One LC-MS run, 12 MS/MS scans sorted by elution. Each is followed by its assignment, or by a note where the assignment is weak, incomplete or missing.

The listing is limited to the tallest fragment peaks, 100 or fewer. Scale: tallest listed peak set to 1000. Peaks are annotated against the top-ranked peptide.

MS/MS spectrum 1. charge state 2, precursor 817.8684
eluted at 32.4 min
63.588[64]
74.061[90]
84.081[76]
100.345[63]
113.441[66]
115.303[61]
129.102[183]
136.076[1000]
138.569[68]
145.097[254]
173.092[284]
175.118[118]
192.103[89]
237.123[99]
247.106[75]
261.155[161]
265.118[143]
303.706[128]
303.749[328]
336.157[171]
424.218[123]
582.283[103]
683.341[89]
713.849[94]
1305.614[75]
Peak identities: 136.08 imm. Y, 173.09 b2, 145.10 a2, 129.10 y1-H2O, 336.16 b3, 261.16 y2, 265.12 int YT, 424.22 y3, 582.28 y5, 237.12 int YT-CO, 74.06 a1, 683.34 y6, 84.08 imm. K-NH3, 247.11 int YT-H2O
Candidates, best first:
1. TAYTSNDQATSAYNK 90%

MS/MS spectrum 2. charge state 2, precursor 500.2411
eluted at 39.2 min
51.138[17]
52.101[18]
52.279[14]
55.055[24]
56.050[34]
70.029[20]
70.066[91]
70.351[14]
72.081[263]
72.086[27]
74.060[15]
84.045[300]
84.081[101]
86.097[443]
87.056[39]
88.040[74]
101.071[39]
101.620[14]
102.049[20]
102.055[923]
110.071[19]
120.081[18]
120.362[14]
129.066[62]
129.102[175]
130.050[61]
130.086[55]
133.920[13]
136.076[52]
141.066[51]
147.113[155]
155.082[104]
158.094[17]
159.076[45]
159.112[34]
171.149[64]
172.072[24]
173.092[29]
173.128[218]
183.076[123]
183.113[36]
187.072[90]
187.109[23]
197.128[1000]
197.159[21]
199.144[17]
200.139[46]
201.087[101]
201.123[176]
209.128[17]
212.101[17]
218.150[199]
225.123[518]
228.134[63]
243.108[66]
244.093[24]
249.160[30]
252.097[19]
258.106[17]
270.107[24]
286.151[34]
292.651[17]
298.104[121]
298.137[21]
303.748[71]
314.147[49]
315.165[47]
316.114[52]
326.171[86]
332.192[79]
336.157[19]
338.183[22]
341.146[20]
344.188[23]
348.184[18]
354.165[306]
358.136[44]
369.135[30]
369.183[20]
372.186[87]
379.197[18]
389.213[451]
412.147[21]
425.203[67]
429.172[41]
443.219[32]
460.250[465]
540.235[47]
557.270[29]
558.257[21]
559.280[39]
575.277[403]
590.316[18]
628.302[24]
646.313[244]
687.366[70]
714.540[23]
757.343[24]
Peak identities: 197.13 a2, 102.06 imm. E, 225.12 b2, 460.25 y5, 389.21 y4, 86.10 imm. L/I, 575.28 y6, 354.17 b3, 84.05 a1, 646.31 y7, 218.15 y2, 201.12 y2-NH3, 129.10 y1-H2O, 147.11 y1, 183.08 int EA-H2O, 298.10 int EAD-H2O, 201.09 int EA, 84.08 imm. K-NH3, 187.07 int AD, 372.19 y4-NH3, 326.17 a3, 332.19 y3, 88.04 imm. D, 425.20 b4, 243.11 int AGN, 129.07 int AG, 130.09 y1-NH3, 316.11 int EAD, 314.15 int AGNA, 315.17 y3-NH3, 540.24 b5, 200.14 y2-H2O, 159.08 int AD-CO, 358.14 int DAGN, 87.06 imm. N, 101.07 imm. Q, 173.09 int EA-CO, 557.27 y6-H2O, 244.09 int DAG, 628.30 y7-H2O, 172.07 int GN, 757.34 y8-H2O, 336.16 b3-H2O, 258.11 int ADA
Candidates, best first:
1. [-17.0265]-QLEADAGNAK 99%

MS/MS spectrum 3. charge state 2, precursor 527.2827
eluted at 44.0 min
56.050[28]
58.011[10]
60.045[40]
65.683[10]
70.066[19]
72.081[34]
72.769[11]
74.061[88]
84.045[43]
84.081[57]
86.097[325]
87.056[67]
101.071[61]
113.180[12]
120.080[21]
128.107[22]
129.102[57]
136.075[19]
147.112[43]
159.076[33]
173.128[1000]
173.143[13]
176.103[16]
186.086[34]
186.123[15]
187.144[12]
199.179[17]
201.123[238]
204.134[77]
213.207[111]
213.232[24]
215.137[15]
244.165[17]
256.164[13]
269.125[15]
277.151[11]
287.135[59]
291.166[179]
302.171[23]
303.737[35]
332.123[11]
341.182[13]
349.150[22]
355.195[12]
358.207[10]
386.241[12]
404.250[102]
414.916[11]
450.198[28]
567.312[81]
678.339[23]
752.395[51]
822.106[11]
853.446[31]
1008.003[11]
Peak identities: 173.13 a2, 86.10 imm. L/I, 201.12 b2, 291.17 y3, 404.25 y4, 74.06 imm. T, 567.31 y5, 204.13 y2, 101.07 imm. Q, 287.14 int TGQ, 84.08 imm. K-NH3, 129.10 y1-H2O, 752.40 y7, 84.05 imm. Q-NH3, 147.11 y1, 60.05 a1, 186.09 int GQ, 159.08 int TG, 853.45 y8, 450.20 int TGQY, 302.17 b3, 678.34 y6-NH3, 349.15 int GQY, 136.08 imm. Y, 186.12 y2-H2O, 215.14 int LT, 269.13 int TGQ-H2O, 341.18 b4-H2O, 386.24 y4-H2O, 187.14 int LT-CO
Candidates, best first:
1. SLTGQYLSGK 99%

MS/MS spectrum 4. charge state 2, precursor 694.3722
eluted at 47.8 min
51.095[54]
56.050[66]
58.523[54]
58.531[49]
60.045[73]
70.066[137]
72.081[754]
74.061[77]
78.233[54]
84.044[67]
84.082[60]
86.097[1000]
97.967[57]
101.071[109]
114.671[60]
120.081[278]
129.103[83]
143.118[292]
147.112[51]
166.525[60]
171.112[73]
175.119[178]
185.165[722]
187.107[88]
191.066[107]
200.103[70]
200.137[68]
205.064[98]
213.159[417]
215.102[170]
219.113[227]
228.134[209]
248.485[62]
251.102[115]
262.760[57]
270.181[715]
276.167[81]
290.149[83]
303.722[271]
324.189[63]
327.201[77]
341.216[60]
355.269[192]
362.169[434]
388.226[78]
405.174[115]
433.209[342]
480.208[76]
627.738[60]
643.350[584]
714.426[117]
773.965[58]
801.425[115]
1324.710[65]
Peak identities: 86.10 imm. L/I, 72.08 imm. V, 185.17 a2, 270.18 b3, 643.35 y6, 213.16 b2, 143.12 int IG-CO, 228.13 int GIG, 175.12 y1, 70.07 imm. P, 801.43 y8, 205.06 int GM[+15.9949], 388.23 y3, 74.06 imm. T, 171.11 int IG, 341.22 int IGIG
Candidates, best first:
1. VIGIGM[+15.9949]GTPGTVNR 90%

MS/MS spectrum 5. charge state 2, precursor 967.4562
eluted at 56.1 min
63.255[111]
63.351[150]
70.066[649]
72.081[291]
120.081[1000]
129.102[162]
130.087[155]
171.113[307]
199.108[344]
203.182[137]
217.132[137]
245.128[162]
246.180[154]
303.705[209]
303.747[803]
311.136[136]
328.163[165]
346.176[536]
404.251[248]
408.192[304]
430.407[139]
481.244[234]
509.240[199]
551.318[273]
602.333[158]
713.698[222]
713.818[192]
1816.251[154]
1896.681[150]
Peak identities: 120.08 imm. F, 70.07 imm. P, 346.18 b3, 199.11 b2, 171.11 a2, 408.19 int PFY, 72.08 imm. V, 551.32 y5, 404.25 y4, 481.24 a4, 509.24 b4, 328.16 b3-H2O, 129.10 y1-H2O, 245.13 int PF, 130.09 y1-NH3, 246.18 y2, 217.13 int PF-CO
Candidates, best first:
1. TPFYAEM[+15.9949]GGQVADFGTVK 90%

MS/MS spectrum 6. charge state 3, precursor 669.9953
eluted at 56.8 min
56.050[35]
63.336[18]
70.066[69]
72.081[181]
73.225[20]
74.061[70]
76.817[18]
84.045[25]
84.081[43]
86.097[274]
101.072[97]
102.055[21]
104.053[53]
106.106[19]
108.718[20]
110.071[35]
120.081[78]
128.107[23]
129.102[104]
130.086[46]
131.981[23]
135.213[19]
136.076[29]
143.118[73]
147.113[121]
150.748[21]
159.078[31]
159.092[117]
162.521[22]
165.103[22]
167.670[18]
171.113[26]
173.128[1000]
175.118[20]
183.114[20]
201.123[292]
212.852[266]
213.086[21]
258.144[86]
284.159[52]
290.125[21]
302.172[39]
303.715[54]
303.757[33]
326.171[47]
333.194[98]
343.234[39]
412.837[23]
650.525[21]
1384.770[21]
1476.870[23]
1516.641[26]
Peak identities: 173.13 a2, 201.12 b2, 86.10 imm. L/I, 72.08 imm. V, 147.11 y1, 159.09 imm. W, 129.10 y1-H2O, 333.19 y2, 258.14 int TVG, 143.12 int GI-CO, 74.06 y1++, 104.05 imm. M, 284.16 b3-H2O, 130.09 y1-NH3, 84.08 imm. K-NH3, 302.17 b3, 159.08 int SA, 171.11 int GI, 183.11 b2-H2O
Candidates, best first:
1. TVTVGIMSANKDDDDIWK 60%

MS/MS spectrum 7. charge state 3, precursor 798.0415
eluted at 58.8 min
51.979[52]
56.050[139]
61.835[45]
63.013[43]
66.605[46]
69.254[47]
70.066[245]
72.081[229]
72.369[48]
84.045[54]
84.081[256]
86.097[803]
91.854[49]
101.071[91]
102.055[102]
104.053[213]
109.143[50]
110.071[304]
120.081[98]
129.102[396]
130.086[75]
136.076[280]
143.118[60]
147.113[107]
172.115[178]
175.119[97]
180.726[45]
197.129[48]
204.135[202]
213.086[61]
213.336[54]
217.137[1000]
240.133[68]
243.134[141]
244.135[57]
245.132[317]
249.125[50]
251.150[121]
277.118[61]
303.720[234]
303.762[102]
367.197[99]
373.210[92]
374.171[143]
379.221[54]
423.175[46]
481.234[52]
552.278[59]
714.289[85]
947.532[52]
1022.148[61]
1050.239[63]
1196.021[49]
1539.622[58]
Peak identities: 217.14 a2, 86.10 imm. L/I, 129.10 y1-H2O, 245.13 b2, 110.07 imm. H, 136.08 imm. Y, 84.08 imm. K-NH3, 70.07 imm. P, 104.05 imm. M, 204.14 y2, 374.17 b3, 243.13 int IE, 251.15 int IH, 147.11 y1, 102.06 imm. E, 367.20 y3, 120.08 imm. F, 130.09 y1-NH3, 277.12 int EF, 213.09 int PD, 552.28 y5, 84.05 imm. E-H2O, 481.23 y4, 249.13 int EF-CO
Candidates, best first:
1. MIEFEKPDIHNIEEDANYGK 90%

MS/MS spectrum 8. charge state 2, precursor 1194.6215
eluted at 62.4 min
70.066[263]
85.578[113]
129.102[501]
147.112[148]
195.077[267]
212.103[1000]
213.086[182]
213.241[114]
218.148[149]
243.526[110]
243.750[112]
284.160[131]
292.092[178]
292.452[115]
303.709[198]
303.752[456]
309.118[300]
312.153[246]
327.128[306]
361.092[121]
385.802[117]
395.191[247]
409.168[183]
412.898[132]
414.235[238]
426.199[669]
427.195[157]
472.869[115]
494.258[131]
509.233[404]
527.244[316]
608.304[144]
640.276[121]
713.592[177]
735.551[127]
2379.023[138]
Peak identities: 212.10 b2, 426.20 b4, 129.10 y1-H2O, 509.23 b5-H2O, 527.24 b5, 327.13 b3, 309.12 b3-H2O, 195.08 b2-NH3, 70.07 imm. P, 312.15 int PDV, 414.24 int TAQL, 409.17 b4-NH3, 213.09 int PD, 218.15 y2, 147.11 y1, 608.30 b6-H2O
Candidates, best first:
1. NPDVTVGYTQELLTPETAQLAK 90%

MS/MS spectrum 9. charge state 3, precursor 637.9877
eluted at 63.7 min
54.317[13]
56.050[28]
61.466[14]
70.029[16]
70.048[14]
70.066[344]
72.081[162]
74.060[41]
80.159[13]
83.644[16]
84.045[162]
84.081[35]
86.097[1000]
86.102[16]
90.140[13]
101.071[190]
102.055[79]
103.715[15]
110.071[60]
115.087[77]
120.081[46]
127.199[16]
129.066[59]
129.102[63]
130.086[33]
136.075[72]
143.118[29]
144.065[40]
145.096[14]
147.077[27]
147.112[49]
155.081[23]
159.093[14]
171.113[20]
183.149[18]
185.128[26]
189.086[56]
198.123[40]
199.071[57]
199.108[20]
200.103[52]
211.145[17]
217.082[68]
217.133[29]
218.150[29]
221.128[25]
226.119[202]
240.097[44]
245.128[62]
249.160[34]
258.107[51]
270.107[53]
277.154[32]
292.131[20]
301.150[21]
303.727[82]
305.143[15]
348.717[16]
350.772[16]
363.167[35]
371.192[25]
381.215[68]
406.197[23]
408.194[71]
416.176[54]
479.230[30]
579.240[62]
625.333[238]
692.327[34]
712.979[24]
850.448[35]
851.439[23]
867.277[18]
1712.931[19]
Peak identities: 86.10 imm. L/I, 70.07 imm. P, 625.33 y5, 226.12 int PQ, 101.07 imm. Q, 84.05 imm. E-H2O, 102.06 imm. E, 136.08 imm. Y, 408.19 int PFY, 217.08 b2, 381.22 y3, 129.10 y1-H2O, 245.13 int PF, 579.24 b5, 199.07 b2-H2O, 189.09 a2, 416.18 b4, 270.11 b3-H2O, 200.10 int AQ, 258.11 int EQ, 147.11 y1, 120.08 imm. F, 240.10 int EQ-H2O, 74.06 y1++, 198.12 int PQ-CO, 84.08 imm. K-NH3, 363.17 int AQY, 850.45 y7, 249.16 int YI-CO, 692.33 b6, 130.09 y1-NH3, 277.15 int YI, 479.23 int PFYA, 217.13 int PF-CO, 218.15 y2, 371.19 int IEQ, 406.20 int YIE, 301.15 int TAQ, 292.13 int QY, 183.15 int LP-CO, 211.15 int LP
Candidates, best first:
1. DTAQYIEQLPQPFYAK 99%

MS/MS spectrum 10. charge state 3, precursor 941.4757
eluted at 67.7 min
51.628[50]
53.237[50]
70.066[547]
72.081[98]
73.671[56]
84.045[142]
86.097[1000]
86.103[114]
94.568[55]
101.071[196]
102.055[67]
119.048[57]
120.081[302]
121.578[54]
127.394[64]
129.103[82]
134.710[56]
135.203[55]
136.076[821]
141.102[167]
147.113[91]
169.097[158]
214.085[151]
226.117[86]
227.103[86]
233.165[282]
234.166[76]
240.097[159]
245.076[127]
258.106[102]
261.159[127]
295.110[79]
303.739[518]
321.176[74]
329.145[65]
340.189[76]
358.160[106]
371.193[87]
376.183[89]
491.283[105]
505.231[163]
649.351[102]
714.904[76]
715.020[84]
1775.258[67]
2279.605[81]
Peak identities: 86.10 imm. L/I, 136.08 imm. Y, 70.07 imm. P, 120.08 imm. F, 233.17 a2, 101.07 imm. Q, 141.10 int PA-CO, 505.23 b4, 240.10 int EQ-H2O, 169.10 int PA, 84.05 imm. E-H2O, 245.08 int DE, 261.16 b2, 358.16 int IDE, 491.28 y5, 649.35 y7, 258.11 int EQ, 72.08 imm. V, 147.11 y1, 376.18 b3, 371.19 int IEQ, 226.12 int PAG, 227.10 int PE, 129.10 y1-H2O, 340.19 int PEL, 321.18 y3, 102.06 imm. E, 329.15 int EQA
Candidates, best first:
1. FIDEISPELIEQAYPAGGSGVSAGLSSK 90%

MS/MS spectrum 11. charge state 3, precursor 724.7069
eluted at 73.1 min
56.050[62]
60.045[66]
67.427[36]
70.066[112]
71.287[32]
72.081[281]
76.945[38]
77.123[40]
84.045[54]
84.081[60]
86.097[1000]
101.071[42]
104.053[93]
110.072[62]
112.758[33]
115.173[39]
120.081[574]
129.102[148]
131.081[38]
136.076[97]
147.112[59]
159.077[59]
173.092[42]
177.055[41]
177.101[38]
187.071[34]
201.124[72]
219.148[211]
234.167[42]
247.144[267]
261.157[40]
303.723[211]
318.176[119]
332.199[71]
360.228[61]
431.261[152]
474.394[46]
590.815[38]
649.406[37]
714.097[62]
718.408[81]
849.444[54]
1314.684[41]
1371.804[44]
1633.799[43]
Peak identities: 86.10 imm. L/I, 120.08 imm. F, 72.08 imm. V, 247.14 b2, 219.15 a2, 431.26 b4, 129.10 y1-H2O, 318.18 y3, 104.05 imm. M, 718.41 y7, 201.12 int LS, 332.20 int FLA, 60.05 imm. S, 360.23 b3, 84.08 imm. K-NH3, 147.11 y1, 159.08 int SA, 849.44 y8, 261.16 y2, 131.08 y2++
Candidates, best first:
1. VFLAGSDSALSAGFMSSIIGNK 90%

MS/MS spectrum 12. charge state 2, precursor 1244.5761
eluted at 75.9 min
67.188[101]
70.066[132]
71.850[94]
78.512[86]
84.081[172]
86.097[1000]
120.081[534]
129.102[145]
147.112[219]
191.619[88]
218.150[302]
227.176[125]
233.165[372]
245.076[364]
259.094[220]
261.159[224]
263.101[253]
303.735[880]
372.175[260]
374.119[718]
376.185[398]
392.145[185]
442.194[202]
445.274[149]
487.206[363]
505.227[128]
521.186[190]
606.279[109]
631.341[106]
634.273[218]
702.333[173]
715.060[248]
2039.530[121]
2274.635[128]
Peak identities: 86.10 imm. L/I, 374.12 int DEE, 120.08 imm. F, 376.19 b3, 233.17 a2, 245.08 int DE, 487.21 int DEEL, 218.15 y2, 372.18 int EEL, 263.10 int FD, 261.16 b2, 259.09 int EE, 147.11 y1, 634.27 b5, 521.19 int FDEE, 392.15 int FDE, 84.08 imm. K-NH3, 445.27 y4, 129.10 y1-H2O, 505.23 b4, 606.28 a5, 631.34 y6
Candidates, best first:
1. LFDEELADLDTSFTEMGEQVAK 90%

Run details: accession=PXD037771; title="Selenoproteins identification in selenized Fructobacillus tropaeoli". Sample from Fructobacillus tropaeoli. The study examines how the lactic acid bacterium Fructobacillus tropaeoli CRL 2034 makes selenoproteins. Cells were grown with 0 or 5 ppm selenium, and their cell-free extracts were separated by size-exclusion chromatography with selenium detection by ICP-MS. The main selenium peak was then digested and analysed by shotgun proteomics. Recorded for this sample: strain: CRL 2034; material: cell-free extract; medium: MRSf; time: 24 h growth; extract: size-exclusion chromatography selenium peak fraction, trypsin digest. For digestion, trypsin was used. Mass spectrometer Q Exactive HF, fragmentation HCD.